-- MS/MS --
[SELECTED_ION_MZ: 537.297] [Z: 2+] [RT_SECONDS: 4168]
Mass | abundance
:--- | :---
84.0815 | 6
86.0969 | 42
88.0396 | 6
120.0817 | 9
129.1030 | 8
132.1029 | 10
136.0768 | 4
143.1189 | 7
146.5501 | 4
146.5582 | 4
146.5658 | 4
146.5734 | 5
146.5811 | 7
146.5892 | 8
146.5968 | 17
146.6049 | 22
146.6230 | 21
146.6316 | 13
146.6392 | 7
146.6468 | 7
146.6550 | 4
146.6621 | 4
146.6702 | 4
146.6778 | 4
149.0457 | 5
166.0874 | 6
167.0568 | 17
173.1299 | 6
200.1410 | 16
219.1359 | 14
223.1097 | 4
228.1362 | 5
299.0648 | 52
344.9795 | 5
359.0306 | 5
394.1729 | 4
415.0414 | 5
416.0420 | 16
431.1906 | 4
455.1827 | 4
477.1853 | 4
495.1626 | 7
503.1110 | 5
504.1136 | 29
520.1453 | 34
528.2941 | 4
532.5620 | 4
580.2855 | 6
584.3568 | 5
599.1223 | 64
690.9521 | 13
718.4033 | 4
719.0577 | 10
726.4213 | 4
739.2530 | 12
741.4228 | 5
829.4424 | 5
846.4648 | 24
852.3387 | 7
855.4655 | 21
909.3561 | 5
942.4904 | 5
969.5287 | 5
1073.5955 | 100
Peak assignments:
m/z 84.0815: imm(K-NH3)
m/z 86.0969: imm(L/I)
m/z 132.1029: y1
m/z 200.1410: a2
m/z 219.1359: y2
m/z 228.1362: b2
m/z 528.2941: precursor-H2O 2+
m/z 718.4033: y6
m/z 726.4213: b6
m/z 829.4424: y7-NH3
m/z 846.4648: y7
m/z 855.4655: b7
m/z 942.4904: b8
m/z 1073.5955: precursor
Match: NLQKELESL (0.98)
Modified residues: none | Calculated mass: 1072.5764 Da | Intensity explained: 34% | Protein match: Ski-like protein (SKIL, P12757) | Residues: 577-585 | Observed mass: 1072.579 Da | Residues whose order the peaks leave open: N1-L2, K4-L6

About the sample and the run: The sample was prepared from Homo sapiens. Sample conditions: run type: fraction series; strain: SK-N-MC expressing HLA-A*02:01; material: cells; health: Ewing sarcoma; treatment: untreated; extract: HLA class I peptides (bb7.2 immunoprecipitation); fraction: 7. Enzyme field: none; sample not digested. The instrument was Orbitrap Fusion.